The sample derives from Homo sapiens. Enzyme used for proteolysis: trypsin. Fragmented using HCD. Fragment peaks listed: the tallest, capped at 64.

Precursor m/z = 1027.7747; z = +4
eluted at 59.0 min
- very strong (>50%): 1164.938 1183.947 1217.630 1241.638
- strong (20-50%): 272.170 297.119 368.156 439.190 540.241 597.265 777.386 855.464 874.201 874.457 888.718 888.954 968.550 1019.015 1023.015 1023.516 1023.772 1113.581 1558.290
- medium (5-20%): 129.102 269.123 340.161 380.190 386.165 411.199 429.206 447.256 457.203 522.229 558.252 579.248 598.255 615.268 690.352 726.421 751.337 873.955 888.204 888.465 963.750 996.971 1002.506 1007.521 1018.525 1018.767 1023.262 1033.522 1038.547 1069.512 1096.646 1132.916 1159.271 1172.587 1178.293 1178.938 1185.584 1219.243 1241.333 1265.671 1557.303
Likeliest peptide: EGAGAATGPGPQPGLYSYIRDDLFTSEIFKLELQNVPR selected as M+1
Match confidence: 90%
Alternatives: none close
Modifications: none; Elemental formula: C185H284N48O58; Bonds covered: 11 of 37; From protein: tRNA (uracil-5-)-methyltransferase homolog A (TRMT2A, Q8IZ69); Protein positions: 45-82; Taxon: Homo sapiens; Residues whose order the peaks leave open: E1-A5, P9-G10, P11-Q12, P13-F29, L33-V36, P37-R38
Explained peaks: 1183.947 -> y31³⁺; 1164.938 -> y30³⁺; 1217.630 -> y32³⁺; 368.156 -> b5-H2O; 540.241 -> b7-H2O; 968.550 -> y8; 1023.772 -> precursor-NH3⁴⁺ M+2; 1023.516 -> precursor-NH3⁴⁺ M+1; 439.190 -> b6-H2O; 297.119 -> b4-H2O; 1113.581 -> y28³⁺; 1023.015 -> precursor-H2O⁴⁺; 855.464 -> y7; 597.265 -> b8-H2O; 272.170 -> y2; 1557.303 -> y26²⁺; 1038.547 -> y26³⁺; 457.203 -> b6; 386.165 -> b5; 1023.262 -> precursor-NH3⁴⁺; 429.206 -> a6; 1096.646 -> y9; 558.252 -> b7; 615.268 -> b8; 380.190 -> internal-PGPQ; 726.421 -> y6; 751.337 -> b10-H2O